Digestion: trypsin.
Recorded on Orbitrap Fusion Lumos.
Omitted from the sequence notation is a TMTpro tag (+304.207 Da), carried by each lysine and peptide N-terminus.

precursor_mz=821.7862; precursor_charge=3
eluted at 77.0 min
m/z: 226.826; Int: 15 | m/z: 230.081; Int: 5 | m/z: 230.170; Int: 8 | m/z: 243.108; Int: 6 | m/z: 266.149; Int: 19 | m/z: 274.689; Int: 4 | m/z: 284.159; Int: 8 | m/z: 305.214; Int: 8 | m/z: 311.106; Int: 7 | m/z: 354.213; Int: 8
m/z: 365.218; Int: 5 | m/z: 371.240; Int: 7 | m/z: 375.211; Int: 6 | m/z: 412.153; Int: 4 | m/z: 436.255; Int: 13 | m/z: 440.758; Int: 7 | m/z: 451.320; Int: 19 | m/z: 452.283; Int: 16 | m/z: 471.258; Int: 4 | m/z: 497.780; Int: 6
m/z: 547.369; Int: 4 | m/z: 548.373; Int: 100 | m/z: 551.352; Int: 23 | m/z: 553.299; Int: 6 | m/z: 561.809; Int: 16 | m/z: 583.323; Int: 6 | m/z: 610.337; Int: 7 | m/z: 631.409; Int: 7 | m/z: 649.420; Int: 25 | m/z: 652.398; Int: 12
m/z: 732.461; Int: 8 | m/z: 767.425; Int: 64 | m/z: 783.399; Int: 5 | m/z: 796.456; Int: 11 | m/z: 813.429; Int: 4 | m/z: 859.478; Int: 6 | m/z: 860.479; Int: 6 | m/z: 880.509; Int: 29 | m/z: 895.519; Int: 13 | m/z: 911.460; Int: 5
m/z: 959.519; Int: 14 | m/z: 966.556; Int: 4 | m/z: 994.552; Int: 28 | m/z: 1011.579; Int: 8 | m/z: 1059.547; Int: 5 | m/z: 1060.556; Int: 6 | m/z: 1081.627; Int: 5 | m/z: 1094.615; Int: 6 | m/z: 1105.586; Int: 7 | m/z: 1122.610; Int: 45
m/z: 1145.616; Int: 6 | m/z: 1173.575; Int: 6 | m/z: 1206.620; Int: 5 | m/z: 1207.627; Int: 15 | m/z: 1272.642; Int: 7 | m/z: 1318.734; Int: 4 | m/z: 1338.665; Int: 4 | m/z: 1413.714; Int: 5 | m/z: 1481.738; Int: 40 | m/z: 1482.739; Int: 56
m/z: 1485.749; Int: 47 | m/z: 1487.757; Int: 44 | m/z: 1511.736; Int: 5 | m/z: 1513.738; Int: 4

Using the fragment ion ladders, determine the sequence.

Neutral precursor mass: 2462.337 Da, from m/z 821.7862 at charge 3+.

y series | from C-terminus | start H2O + H+ (19.018):
y1 451.320: +432.302 = K(+304.21)
y2 548.373: +97.053 = P
y3 649.420: +101.047 = T
y4 796.456: +147.036 = M(+15.99)
y5 959.519: +163.063 = Y
y(n) 1145.616: +186.097 = a gap, perhaps W, or S + V
How far from the last y ion to MH+? 1317.73 = a gap (residues unknown)

b series, read from the N-terminus, starting from a proton (1.007):
b1 452.283: +451.276 = F with the terminal +304.21
b2 551.352: +99.069 = V
b3 652.398: +101.046 = T
b4 767.425: +115.027 = D
b5 880.509: +113.084 = L/I
b6 994.552: +114.043 = N
b7 1122.610: +128.058 = Q
b9 1318.734: +196.124 = a gap, perhaps P + V

Sequence with mass gaps: FVTDLNQ{196.124}{186.097}YM[Oxidation]TPK. Mass does not tell L from I, so L stands for either.

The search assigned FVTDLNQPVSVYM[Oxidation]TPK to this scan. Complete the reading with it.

The gap of 196.124 is PV, calculated 196.121.
The gap of 186.097 is SV, calculated 186.100.
Calculated mass 2462.338 Da; observed 2462.337 Da.

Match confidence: 0.99
Ions assigned:
243.108  internal NQ
266.149  internal PVS-H2O
274.689  y2++
284.159  internal PVS
305.214  whole tag
311.106  internal YM[Oxidation]
412.153  internal YM[Oxidation]T
451.320  y1
452.283  b1
471.258  y5-H2O++
548.373  y2
551.352  b2
631.409  y3-H2O
649.420  y3
652.398  b3
732.461  y4-CH4SO
767.425  b4
796.456  y4
880.509  b5
895.519  y5-CH4SO
959.519  y5
966.556  a6
994.552  b6
1081.627  y7-CH4SO
1094.615  a7
1105.586  b7-NH3
1122.610  b7
1145.616  y7
1318.734  b9
Apparently also in the isolation window: MFAEQFNVPVR/2 at m/z 821.44, with y3 371.240, b2 583.323, b4 783.399, y7 859.478, b5 911.460, y10 1206.620